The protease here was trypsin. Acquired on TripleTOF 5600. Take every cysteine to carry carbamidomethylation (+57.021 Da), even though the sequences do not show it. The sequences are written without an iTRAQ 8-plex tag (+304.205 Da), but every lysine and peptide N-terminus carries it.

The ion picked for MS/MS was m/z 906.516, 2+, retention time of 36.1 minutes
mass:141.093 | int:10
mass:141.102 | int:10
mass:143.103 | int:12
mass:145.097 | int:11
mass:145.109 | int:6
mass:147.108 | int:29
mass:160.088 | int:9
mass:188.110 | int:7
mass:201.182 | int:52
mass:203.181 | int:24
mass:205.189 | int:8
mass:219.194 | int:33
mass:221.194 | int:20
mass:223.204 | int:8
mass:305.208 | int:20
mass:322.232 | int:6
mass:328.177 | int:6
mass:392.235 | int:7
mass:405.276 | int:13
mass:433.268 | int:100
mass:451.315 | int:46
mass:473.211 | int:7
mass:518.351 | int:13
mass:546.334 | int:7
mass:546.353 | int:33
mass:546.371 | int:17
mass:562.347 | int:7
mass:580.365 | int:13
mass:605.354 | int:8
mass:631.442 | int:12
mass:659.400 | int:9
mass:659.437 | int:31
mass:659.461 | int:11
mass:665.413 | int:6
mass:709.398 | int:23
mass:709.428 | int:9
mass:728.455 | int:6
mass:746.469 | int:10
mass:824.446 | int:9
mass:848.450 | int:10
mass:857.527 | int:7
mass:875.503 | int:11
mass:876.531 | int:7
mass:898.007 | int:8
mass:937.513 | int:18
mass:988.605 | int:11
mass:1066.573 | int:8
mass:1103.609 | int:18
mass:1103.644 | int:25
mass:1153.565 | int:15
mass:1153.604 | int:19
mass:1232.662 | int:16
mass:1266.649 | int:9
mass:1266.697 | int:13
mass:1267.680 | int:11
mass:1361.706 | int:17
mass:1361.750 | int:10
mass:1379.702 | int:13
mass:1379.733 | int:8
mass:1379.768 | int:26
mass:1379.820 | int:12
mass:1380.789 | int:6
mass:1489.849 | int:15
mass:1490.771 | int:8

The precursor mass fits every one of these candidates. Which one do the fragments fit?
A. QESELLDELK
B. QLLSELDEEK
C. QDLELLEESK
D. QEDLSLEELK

Choice B, QLLSELDEEK. Matched b and y fragment ions: 4 for A, 18 for B, 4 for C and 4 for D.

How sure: confident, 99%
Matched peaks: y1 at 451.315 | y2 at 580.365 | y3 at 709.398 | y4 at 824.446 | y5 at 937.513 | y6 at 1066.573 | y7 at 1153.604 | y8 at 1266.697 | y9 at 1379.768 | b1 at 433.268 | b2 at 546.353 | b3 at 659.437 | b4 at 746.469 | b5 at 875.503 | b6 at 988.605 | b7 at 1103.609 | b8 at 1232.662 | b9 at 1361.706 | y2-H2O at 562.347 | y9-H2O at 1361.750 | b4-H2O at 728.455 | a1 at 405.276 | a2 at 518.351 | a3 at 631.442 | precursor-NH3++ at 898.007